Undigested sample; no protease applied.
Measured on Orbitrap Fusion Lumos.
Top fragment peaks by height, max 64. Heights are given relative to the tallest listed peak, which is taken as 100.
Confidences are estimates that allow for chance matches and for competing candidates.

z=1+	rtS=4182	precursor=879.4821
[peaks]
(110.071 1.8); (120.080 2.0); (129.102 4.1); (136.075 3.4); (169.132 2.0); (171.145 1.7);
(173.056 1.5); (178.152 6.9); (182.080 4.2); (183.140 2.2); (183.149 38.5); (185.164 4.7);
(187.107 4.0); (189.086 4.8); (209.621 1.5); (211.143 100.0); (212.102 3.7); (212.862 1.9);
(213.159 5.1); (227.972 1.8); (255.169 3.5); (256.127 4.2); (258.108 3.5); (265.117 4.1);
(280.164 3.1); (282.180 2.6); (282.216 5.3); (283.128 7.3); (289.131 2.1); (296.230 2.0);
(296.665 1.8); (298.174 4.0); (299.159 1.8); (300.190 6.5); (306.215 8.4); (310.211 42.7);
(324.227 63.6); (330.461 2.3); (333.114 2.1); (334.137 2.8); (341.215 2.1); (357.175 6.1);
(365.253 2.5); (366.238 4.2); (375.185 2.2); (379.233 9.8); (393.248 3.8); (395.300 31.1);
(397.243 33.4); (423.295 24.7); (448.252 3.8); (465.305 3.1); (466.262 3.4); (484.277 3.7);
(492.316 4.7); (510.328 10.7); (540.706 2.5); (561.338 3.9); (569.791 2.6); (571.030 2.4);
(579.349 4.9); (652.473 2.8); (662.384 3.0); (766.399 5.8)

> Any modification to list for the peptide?
No, none to report.

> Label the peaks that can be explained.
182.080 is y1 +Y | 283.128 is y2 +T | 766.399 is y7 | 211.143 is b2 +LP | 324.227 is b3 +L | 423.295 is b4 +V | 510.328 is b5 +S | 265.117 is y2-H2O | 492.316 is b5-H2O | 579.349 is b6-H2O | 183.149 is a2 | 296.230 is a3 | 395.300 is a4 | 185.164 is LV-CO internal | 187.107 is VS internal | 189.086 is ST internal | 213.159 is LV internal | 282.180 is LVS-H2O internal | 300.190 is LVS internal | 310.211 is PLV internal | 375.185 is VSST internal | 397.243 is PLVS internal | 484.277 is PLVSS internal | 136.075 is immonium Y

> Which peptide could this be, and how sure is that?
LPLVSSTY
Estimated confidence: near certain, 99%

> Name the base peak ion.
The peak at m/z 211.143 is b2: the first 2 residues (LP), charge 1+.